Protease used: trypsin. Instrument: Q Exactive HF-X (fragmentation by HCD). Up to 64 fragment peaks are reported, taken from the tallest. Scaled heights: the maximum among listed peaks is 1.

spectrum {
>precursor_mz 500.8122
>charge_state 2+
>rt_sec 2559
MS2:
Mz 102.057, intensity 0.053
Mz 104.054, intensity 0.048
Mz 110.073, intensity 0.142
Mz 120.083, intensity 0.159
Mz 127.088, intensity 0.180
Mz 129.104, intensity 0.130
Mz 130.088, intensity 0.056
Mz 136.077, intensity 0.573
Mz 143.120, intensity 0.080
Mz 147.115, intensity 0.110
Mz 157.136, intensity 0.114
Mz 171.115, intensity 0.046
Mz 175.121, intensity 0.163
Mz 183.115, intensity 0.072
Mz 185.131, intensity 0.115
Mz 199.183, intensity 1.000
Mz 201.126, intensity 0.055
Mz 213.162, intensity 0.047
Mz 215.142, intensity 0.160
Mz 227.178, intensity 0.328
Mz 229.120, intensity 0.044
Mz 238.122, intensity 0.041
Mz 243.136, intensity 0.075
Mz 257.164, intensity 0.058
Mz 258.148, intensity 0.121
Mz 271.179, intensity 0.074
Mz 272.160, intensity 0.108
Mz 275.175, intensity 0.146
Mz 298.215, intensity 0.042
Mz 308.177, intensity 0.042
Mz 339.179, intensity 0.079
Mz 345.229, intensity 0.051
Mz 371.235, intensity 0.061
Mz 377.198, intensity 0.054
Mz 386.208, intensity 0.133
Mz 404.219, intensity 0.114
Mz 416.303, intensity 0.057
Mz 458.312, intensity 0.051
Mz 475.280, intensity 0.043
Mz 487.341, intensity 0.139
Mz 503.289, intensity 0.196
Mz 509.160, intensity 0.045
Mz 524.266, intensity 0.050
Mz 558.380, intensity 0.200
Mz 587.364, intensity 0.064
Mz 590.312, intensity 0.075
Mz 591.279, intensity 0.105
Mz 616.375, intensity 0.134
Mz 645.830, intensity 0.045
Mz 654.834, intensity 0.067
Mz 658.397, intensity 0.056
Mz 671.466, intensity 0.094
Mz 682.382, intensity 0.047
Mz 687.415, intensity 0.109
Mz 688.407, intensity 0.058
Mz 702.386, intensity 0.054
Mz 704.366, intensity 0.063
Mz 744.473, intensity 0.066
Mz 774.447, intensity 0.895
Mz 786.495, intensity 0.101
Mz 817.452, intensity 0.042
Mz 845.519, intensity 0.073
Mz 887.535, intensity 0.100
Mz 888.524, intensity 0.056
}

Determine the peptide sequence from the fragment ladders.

The neutral mass is 999.610 Da for the 2+ precursor at m/z 500.8122.

y ladder, starting at 19.018 for water plus a proton, read from the C-terminus:
y1 147.115: +128.097 = K
y2 275.175: +128.060 = Q
y3 404.219: +129.044 = E
y4 503.289: +99.070 = V
y5 616.375: +113.086 = L/I
y6 687.415: +71.040 = A
y7 774.447: +87.032 = S
y8 887.535: +113.088 = L/I
MH+ minus the last y ion: 113.08 = L/I

Record: peptide LLSAIVEQK, matched; mass 999.596 Da, calculated. The ladders do not distinguish L from I.

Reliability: 99%
Peaks accounted for:
102.057: imm E
129.104: y1-18
130.088: y1-17
147.115: y1
157.136: internal AI-28
183.115: internal LS-18
185.131: internal AI
199.183: a2
201.126: internal LS
213.162: internal IV
227.178: b2
229.120: internal VE
257.164: y2-18
258.148: y2-17
275.175: y2
371.235: internal SAIV
386.208: y3-18
404.219: y3
503.289: y4
616.375: y5
687.415: y6
774.447: y7
887.535: y8